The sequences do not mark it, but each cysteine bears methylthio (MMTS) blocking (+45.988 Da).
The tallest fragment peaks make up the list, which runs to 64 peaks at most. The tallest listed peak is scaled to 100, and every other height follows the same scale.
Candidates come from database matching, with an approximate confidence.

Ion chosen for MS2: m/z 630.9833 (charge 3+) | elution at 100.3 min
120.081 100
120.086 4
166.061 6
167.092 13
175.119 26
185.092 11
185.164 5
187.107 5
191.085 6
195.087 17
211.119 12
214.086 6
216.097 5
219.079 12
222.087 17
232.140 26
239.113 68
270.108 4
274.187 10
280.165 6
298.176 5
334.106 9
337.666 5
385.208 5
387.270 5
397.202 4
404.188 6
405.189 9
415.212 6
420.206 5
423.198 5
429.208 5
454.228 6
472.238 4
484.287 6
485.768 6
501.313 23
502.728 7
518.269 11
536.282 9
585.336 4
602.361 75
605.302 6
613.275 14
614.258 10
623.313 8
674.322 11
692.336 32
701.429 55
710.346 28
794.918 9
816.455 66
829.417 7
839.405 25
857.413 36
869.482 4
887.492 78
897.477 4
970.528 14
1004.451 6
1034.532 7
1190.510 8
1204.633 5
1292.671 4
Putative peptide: THPSISSFM[+15.9949]ADVTNLVR - 99%
Molecular formula: C81H131N23O27S; Precursor mass error: -1.3 ppm; Share of listed intensity explained: 81%; Bond coverage: 14 of 16
Explained peaks: immonium F (120.081) | y8 (887.492) | y5 (602.361) | b2 (239.113) | y7 (816.455) | y6 (701.429) | b8 (857.413) | b7-H2O (692.336) | b7 (710.346) | y1 (175.119) | b8-H2O (839.405) | y4 (501.313) | y9-CH4SO (970.528) | a2 (211.119) | internal-M[+15.9949]A (219.079) | b5-H2O (518.269) | internal-PS (185.092) | y2 (274.187) | b5 (536.282) | internal-M[+15.9949]AD (334.106) | b4-H2O (405.189) | b6 (623.313) | b11 (1190.510) | b9++ (502.728) | a8 (829.417) | y9 (1034.532) | y4-NH3 (484.287) | b6-H2O (605.302) | internal-PSI-H2O (280.165) | internal-M[+15.9949]A-CO (191.085) | b9 (1004.451) | b4 (423.198) | b8-H2O++ (420.206) | internal-TN (216.097) | internal-PSIS (385.208) | y3 (387.270) | internal-PSI (298.176) | b8++ (429.208) | y11-CH4SO (1204.633) | y8-H2O (869.482) | internal-PSISS (472.238) | y5-NH3 (585.336)

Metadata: Origin (species): Marchantia polymorpha. Proteolysis was carried out with trypsin. Recorded with HCD fragmentation (instrument: Orbitrap Exploris 480).